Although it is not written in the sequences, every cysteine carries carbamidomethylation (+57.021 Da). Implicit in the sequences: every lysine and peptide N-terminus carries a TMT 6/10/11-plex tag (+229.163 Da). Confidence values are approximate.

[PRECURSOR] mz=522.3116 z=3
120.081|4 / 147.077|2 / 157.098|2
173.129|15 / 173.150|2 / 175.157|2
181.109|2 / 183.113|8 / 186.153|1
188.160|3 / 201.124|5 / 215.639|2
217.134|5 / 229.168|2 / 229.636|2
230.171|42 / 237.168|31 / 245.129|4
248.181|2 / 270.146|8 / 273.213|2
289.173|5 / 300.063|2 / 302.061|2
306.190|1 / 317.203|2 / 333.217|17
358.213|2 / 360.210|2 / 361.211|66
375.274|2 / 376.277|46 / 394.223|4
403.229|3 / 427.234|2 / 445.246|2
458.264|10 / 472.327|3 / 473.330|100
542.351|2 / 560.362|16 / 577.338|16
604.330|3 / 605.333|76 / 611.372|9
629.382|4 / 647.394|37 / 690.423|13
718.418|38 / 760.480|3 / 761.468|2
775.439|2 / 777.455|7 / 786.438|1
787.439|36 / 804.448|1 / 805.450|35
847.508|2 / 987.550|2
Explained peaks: 473.330 [y2+], 605.333 [b3+], 361.211 [b1+], 376.277 [y1+], 230.171 [whole tag], 718.418 [b4+], 647.394 [y4+], 787.439 [b5-H2O+], 805.450 [b5+], 237.168 [y2++], 333.217 [a1+], 577.338 [a3+], 560.362 [y3+], 173.129 [internal LS-CO], 690.423 [a4+], 458.264 [b2+], 183.113 [internal LS-H2O], 777.455 [a5+], 201.124 [internal LS], 217.134 [internal PF-CO], 245.129 [internal PF], 120.081 [imm. F], 629.382 [y4-H2O+], 760.480 [y5+], 542.351 [y3-H2O+], 847.508 [y6+], 987.550 [b7-H2O+], 358.213 [internal PFL], 445.246 [internal PFLS]
ID: MPFLSISSPK
Match confidence: very strong, 99%
Other possibilities: none
PTMs: only the fixed ones
Theoretical neutral mass: 1563.9100 Da
Error: +1.9 ppm
Explained intensity: 89%
Cleavages seen: 9 of 9
Protein: Neuroblast differentiation-associated protein AHNAK (AHNAK, Q09666)
Species: Homo sapiens
Measured neutral mass: 1563.913 Da

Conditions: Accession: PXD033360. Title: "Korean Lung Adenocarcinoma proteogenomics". Origin (species): Homo sapiens. Experimental condition: material: lung tissue; clinical group: never-smoker lung adenocarcinoma without EGFR or ALK alteration; extract: tryptic peptides, high-pH reversed-phase fraction, global proteome; fraction: 9. Enzymatic digestion was performed using trypsin. Spectra were recorded on Q Exactive using HCD fragmentation.